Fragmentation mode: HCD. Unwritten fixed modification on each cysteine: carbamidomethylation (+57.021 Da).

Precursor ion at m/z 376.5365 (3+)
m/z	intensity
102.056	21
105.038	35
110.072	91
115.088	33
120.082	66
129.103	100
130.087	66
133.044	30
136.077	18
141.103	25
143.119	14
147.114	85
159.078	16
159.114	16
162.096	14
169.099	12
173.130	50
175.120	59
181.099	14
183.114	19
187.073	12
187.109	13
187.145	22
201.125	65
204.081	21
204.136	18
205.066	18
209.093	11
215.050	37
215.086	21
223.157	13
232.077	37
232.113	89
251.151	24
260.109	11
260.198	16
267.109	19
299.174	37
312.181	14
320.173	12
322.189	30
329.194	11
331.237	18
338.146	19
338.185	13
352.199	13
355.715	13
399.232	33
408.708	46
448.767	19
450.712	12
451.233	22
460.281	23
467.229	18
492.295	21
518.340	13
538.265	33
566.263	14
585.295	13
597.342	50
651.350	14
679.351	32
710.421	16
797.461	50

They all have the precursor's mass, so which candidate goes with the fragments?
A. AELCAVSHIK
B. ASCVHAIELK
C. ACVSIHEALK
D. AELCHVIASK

Choose C, ACVSIHEALK. Ion types: b and y; matched: 2 for A, 5 for B, 12 for C and 1 for D.

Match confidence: high
Fragment assignments: 102.056: imm E, 110.072: imm H, 129.103: y1-H2O, 130.087: y1-NH3, 133.044: imm C(cam), 147.114: y1, 204.081: a2, 232.077: b2, 260.198: y2, 299.174: y5 2+, 320.173: int SIH-H2O, 331.237: y3, 338.146: int HEA, 338.185: int SIH, 355.715: y6 2+, 399.232: y7 2+, 448.767: y8 2+, 451.233: int IHEA, 460.281: y4, 467.229: int SIHE, 597.342: y5, 710.421: y6, 797.461: y7